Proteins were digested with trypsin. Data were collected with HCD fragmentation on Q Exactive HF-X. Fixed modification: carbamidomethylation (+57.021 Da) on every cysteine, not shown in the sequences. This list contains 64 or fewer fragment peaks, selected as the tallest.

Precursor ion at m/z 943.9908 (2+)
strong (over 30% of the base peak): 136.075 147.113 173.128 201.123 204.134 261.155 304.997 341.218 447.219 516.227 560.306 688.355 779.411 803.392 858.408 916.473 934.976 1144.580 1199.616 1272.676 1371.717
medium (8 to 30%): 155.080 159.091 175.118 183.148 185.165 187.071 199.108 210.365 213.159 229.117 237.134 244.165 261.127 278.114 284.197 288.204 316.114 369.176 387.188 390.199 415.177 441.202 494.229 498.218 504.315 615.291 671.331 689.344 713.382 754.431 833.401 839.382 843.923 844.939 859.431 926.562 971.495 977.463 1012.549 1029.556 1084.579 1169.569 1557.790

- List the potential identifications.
  - SLEGEVKDLIDQLGEGGK, 99%

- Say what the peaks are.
    147.11 y1
  173.13 a2
  187.07 int EG
  201.12 b2
  204.13 y2
  229.12 int EV
  261.16 y3
  316.11 int EGE
  369.18 b4-18
  387.19 b4
  390.20 y4
  447.22 y5
  498.22 b5-18
  516.23 b5
  560.31 y6
  615.29 b6
  671.33 y7-17
  688.36 y7
  779.41 y15^2
  803.39 y8
  843.92 y16^2
  858.41 b8
  916.47 y9
  934.98 prec-18^2
  971.50 b9
  1029.56 y10
  1084.58 b10
  1144.58 y11
  1199.62 b11
  1272.68 y12
  1557.79 y15

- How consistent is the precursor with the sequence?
  Using the theoretical m/z of 943.9889, one obtains an error of +2.0 ppm.

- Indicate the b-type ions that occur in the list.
  b2, b4, b5, b6, b8, b9, b10 and b11.

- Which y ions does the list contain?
  y1, y2, y3, y4, y5, y6, y7, y8, y9, y10, y11, y12, y15 and y16.

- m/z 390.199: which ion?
  The peak at m/z 390.199 is the ion y4, which here means the last 4 residues (EGGK), charge 1+.